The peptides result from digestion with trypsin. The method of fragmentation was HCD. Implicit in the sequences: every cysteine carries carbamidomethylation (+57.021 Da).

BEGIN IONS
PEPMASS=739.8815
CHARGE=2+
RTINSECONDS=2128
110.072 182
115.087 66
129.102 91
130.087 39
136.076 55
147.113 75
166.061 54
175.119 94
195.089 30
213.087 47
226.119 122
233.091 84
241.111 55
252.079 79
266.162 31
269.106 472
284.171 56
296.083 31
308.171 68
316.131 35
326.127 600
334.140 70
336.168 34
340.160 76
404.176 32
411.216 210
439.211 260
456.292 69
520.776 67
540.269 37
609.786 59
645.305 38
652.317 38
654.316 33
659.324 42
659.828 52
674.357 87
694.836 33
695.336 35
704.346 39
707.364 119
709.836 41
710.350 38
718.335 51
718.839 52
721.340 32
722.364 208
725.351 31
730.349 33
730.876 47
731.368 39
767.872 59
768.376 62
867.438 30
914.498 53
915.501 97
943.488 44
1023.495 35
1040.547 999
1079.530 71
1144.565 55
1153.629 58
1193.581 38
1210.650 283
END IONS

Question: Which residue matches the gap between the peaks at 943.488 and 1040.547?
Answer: That is a gap of 97.059, so it matches proline (P) (residue mass 97.053).

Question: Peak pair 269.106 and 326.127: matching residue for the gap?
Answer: Gap of 57.021 observed, consistent with residue mass 57.021 for glycine (G).

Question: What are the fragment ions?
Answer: y1 +R at 175.119; y4 +PAL at 456.292; y9 at 943.488; y10 +P at 1040.547; y10 2+ at 520.776; y11 +L at 1153.629; y12 +G at 1210.650; y13 2+ +H at 674.357; b2 +MH at 269.106; b3 +G at 326.127; b4 +L at 439.211; a2 at 241.111; a4 at 411.216; precursor-H2O 2+ at 730.876; precursor-NH3 2+ at 731.368; internal HG at 195.089; internal QP at 226.119; internal HGL at 308.171; immonium H at 110.072

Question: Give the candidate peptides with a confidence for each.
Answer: MHGLPGSQSQPALR (99%)

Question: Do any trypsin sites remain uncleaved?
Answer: No, none.

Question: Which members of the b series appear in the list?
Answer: b2, b3 and b4.

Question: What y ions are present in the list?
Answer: y1, y4, y9, y10, y11, y12 and y13.

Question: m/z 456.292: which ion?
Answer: The signal at m/z 456.292 corresponds to y4, namely the last 4 residues (PALR), charge 1+.